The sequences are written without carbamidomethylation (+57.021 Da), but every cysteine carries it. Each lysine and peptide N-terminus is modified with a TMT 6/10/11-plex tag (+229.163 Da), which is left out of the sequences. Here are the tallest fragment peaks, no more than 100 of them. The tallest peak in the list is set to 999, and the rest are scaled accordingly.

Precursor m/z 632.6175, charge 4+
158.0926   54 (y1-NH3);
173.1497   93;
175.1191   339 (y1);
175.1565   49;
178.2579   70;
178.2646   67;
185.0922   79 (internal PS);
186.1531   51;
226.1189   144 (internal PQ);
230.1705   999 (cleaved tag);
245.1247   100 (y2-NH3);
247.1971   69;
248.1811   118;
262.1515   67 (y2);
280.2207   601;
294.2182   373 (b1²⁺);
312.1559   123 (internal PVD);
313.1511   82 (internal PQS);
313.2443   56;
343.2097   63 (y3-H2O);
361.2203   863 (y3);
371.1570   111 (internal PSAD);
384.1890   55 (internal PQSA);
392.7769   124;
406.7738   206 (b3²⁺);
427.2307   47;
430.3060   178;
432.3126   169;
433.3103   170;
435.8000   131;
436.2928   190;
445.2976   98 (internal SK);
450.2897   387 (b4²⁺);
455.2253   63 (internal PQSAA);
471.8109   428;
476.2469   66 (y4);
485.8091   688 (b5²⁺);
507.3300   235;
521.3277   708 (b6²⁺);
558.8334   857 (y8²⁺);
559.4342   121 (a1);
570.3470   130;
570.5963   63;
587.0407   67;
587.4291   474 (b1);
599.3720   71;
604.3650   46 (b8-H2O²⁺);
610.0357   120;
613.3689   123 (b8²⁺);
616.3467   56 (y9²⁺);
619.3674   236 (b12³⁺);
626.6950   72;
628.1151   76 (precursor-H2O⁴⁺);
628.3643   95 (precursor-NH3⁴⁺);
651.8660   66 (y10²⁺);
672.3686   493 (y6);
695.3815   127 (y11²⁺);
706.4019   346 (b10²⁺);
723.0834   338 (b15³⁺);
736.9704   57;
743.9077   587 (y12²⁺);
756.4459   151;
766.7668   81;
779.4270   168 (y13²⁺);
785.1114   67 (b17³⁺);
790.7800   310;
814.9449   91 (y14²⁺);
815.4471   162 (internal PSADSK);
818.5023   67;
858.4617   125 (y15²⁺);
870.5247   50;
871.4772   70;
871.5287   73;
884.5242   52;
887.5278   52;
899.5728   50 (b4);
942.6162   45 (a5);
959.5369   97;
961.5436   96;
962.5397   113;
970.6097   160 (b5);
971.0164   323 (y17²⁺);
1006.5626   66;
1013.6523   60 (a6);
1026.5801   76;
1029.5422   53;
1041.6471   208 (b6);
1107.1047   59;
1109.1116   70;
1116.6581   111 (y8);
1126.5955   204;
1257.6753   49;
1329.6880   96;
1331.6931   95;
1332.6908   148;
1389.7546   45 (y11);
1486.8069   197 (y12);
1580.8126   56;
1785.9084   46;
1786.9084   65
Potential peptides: {"KPQSAAPSADSKPVDVSR": "99%"}
Formula: C101[13C]12H190N27[15N]3O34 | Theoretical neutral mass: 2526.4374 Da | Backbone bonds with an ion: 14 of 17 | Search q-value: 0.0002 | Source protein: Aminoacyl tRNA synthetase complex-interacting multifunctional protein 1 (A0A8C2QGX2) | Location: 147-164 | Measured neutral mass: 2526.441 Da | Stretches of unproven order: P2-Q3, S11-K12, P13-V14

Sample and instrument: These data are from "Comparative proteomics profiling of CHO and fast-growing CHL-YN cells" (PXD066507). Species sampled: Cricetulus griseus. Recorded for this sample: tmt channels: CHO-K1-IgG cells, CHL-YN-IgG cells, lung tissue (triplicates); fraction: 12. The digest was prepared with trypsin. The spectra come from Orbitrap Fusion Lumos, and fragmentation was by HCD.